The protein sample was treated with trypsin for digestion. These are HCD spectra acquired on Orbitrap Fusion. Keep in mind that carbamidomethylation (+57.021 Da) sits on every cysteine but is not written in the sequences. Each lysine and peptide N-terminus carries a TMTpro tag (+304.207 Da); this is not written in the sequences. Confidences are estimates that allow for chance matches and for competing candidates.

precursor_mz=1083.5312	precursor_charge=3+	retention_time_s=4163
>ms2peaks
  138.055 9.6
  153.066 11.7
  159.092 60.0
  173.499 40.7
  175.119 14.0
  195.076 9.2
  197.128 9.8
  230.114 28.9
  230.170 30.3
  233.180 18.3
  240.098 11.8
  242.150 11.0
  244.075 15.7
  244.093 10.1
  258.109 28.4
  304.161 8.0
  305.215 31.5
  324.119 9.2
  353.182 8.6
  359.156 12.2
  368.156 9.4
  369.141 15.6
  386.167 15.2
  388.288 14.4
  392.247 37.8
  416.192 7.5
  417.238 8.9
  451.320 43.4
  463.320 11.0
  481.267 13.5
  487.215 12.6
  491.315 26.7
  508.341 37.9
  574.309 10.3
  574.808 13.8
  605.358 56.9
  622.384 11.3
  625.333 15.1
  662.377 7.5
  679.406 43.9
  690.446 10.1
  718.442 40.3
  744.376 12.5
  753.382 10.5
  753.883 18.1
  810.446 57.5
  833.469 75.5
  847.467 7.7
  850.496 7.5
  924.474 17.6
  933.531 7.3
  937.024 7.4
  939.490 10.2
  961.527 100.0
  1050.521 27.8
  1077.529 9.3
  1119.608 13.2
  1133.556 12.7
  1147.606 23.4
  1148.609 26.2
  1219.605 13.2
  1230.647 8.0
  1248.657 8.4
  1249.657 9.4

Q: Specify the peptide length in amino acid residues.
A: Residue count: 22.

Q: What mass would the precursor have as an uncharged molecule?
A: The calculation (m/z − 1.00728) × 3 returns 3247.572 Da.

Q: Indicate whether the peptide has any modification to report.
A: Yes, report oxidation on M15.

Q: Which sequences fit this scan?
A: SVNLDQWTQEQIQCM[Oxidation]QEMGNGK (confidence 90%)

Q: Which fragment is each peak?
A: 159.092 imm(W), 230.114 int. TQ, 240.098 int. QE-H2O, 242.150 int. QI, 244.093 int. DQ, 258.109 int. QE, 305.215 tag ion, 359.156 int. TQE, 368.156 int. QEQ-H2O, 386.167 int. QEQ, 392.247 b1, 416.192 int. QWT, 451.320 y1, 463.320 a2, 487.215 int. TQEQ, 491.315 b2, 508.341 y2, 605.358 b3, 622.384 y3, 662.377 y4-NH3, 679.406 y4, 690.446 a4, 718.442 b4, 810.446 y5, 833.469 b5, 933.531 a6, 939.490 y6, 961.527 b6, 1050.521 y7-NH3, 1077.529 precursor-H2O^3, 1119.608 a7, 1147.606 b7, 1148.609 b7+i, 1230.647 b8-H2O, 1248.657 b8, 1249.657 b8+i

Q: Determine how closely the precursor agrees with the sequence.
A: Calculated m/z: 1083.5258; error: +4.9 ppm.

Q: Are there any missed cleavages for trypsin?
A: None.

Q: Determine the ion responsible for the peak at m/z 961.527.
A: What appears at m/z 961.527 is b6, namely the first 6 residues (SVNLDQ), charge 1+.

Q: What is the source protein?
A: Small ArfGAP2 (Smap2, A0A8J8XM71), residues 67 to 88.